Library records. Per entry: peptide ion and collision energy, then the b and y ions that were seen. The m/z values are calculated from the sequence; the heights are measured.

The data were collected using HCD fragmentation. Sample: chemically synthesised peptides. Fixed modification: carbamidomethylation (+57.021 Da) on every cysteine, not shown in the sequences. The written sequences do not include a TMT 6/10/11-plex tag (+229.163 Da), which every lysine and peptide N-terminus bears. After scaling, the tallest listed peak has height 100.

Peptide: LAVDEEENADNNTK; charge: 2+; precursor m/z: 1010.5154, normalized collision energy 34
mz 343.2543 rel 67 id b1 / mz 376.2757 rel 43 id y1 / mz 414.2914 rel 76 id b2 / mz 477.3234 rel 28 id y2 / mz 513.3598 rel 47 id b3 / mz 591.3663 rel 19 id y3 /
mz 628.3867 rel 100 id b4 / mz 705.4092 rel 78 id y4 / mz 757.4293 rel 23 id b5 / mz 820.4362 rel 20 id y5 / mz 886.4719 rel 21 id b6 / mz 891.4733 rel 17 id y6 /
mz 1005.5162 rel 23 id y7 / mz 1015.5145 rel 22 id b7 / mz 1129.5575 rel 17 id b8 / mz 1134.5588 rel 15 id y8 / mz 1200.5946 rel 11 id b9 / mz 1263.6014 rel 12 id y9 /
mz 1315.6215 rel 33 id b10 / mz 1392.6440 rel 25 id y10 / mz 1429.6644 rel 7 id b11 / mz 1507.6710 rel 14 id y11 / mz 1543.7074 rel 3 id b12 / mz 1606.7394 rel 7 id y12 /
mz 1644.7550 rel 2 id b13 / mz 1677.7765 rel 8 id y13

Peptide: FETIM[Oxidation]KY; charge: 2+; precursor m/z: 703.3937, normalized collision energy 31
mz 377.2386 rel 66 id b1 / mz 506.2812 rel 100 id b2 / mz 539.3391 rel 47 id y2 / mz 607.3289 rel 62 id b3 / mz 612.8568 rel 27 id b6^2 / mz 686.3745 rel 20 id y3 /
mz 720.4130 rel 72 id b4 / mz 799.4586 rel 13 id y4 / mz 867.4484 rel 12 id b5 / mz 900.5062 rel 29 id y5 / mz 1029.5488 rel 28 id y6

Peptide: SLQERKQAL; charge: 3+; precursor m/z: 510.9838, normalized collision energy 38
mz 132.1019 rel 36 id y1 / mz 203.1390 rel 27 id y2 / mz 317.2022 rel 59 id b1 / mz 422.2479 rel 29 id b5^2 / mz 430.2863 rel 100 id b2 / mz 487.3032 rel 22 id y6^2 /
mz 551.3325 rel 22 id y7^2 / mz 558.3448 rel 74 id b3 / mz 600.8769 rel 10 id b6^2 / mz 607.8746 rel 29 id y8^2 / mz 843.4886 rel 10 id b5

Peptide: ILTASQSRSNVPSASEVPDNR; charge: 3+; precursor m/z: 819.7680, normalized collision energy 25
mz 289.1619 rel 81 id y2 / mz 343.2543 rel 6 id b1 / mz 600.3100 rel 12 id y5 / mz 693.8987 rel 12 id b11^2 / mz 929.4970 rel 19 id b16^2 / mz 979.0312 rel 19 id b17^2 /
mz 1058.0249 rel 12 id y20^2 / mz 1071.5065 rel 12 id y10 / mz 1085.0710 rel 100 id b19^2 / mz 1142.0925 rel 6 id b20^2

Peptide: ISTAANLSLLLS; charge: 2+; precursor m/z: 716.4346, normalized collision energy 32
mz 219.1339 rel 14 id y2 / mz 602.3711 rel 41 id b4 / mz 673.4082 rel 55 id b5 / mz 787.4511 rel 100 id b6 / mz 900.5352 rel 27 id b7 / mz 987.5672 rel 75 id b8 /
mz 1100.6512 rel 55 id b9 / mz 1213.7354 rel 24 id b10

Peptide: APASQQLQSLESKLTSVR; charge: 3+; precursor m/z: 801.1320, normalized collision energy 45
mz 175.1190 rel 46 id y1 / mz 274.1874 rel 6 id y2 / mz 301.2073 rel 100 id b1 / mz 361.2194 rel 10 id y3 / mz 398.2601 rel 12 id b2 / mz 462.2671 rel 11 id y4 /
mz 466.8082 rel 1 id y6^2 / mz 469.2972 rel 58 id b3 / mz 510.3242 rel 5 id y7^2 / mz 556.3292 rel 43 id b4 / mz 574.8455 rel 1 id y8^2 / mz 575.3511 rel 11 id y5 /
mz 674.9035 rel 4 id y10^2 / mz 684.3878 rel 32 id b5 / mz 812.4464 rel 24 id b6 / mz 925.5305 rel 4 id b7 / mz 932.6090 rel 2 id y6 / mz 970.5645 rel 2 id b14^2 /
mz 1019.6411 rel 9 id y7 / mz 1053.5890 rel 2 id b8 / mz 1148.6836 rel 5 id y8 / mz 1261.7677 rel 3 id y9 / mz 1348.7998 rel 7 id y10 / mz 1476.8583 rel 3 id y11

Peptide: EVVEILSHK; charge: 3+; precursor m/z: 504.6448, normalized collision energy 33
mz 257.1710 rel 58 id y2^2 / mz 300.6870 rel 55 id y3^2 / mz 357.2290 rel 23 id y4^2 / mz 359.2128 rel 3 id b1 / mz 376.2757 rel 54 id y1 / mz 413.7710 rel 15 id y5^2 /
mz 458.2812 rel 13 id b2 / mz 478.2923 rel 1 id y6^2 / mz 513.3347 rel 53 id y2 / mz 557.3496 rel 19 id b3 / mz 568.8293 rel 3 id b8^2 / mz 577.3608 rel 2 id y8^2 /
mz 600.3667 rel 75 id y3 / mz 686.3922 rel 100 id b4 / mz 713.4507 rel 19 id y4 / mz 799.4763 rel 67 id b5 / mz 826.5348 rel 2 id y5 / mz 912.5604 rel 16 id b6 /
mz 955.5774 rel 1 id y6 / mz 999.5924 rel 10 id b7

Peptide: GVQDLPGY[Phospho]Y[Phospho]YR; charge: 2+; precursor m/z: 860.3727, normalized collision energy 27
mz 175.1190 rel 18 id y1 / mz 287.1917 rel 7 id b1 / mz 338.1823 rel 2 id y2 / mz 386.2601 rel 17 id b2 / mz 514.3187 rel 13 id b3 / mz 581.2119 rel 2 id y3 /
mz 629.3456 rel 100 id b4 / mz 742.4297 rel 54 id b5 / mz 881.2631 rel 12 id y5 / mz 896.5039 rel 2 id b7 / mz 978.3159 rel 44 id y6 / mz 1091.3999 rel 49 id y7 /
mz 1139.5336 rel 2 id b8 / mz 1206.4269 rel 6 id y8 / mz 1382.5632 rel 3 id b9 / mz 1433.5538 rel 2 id y10 / mz 1545.6266 rel 4 id b10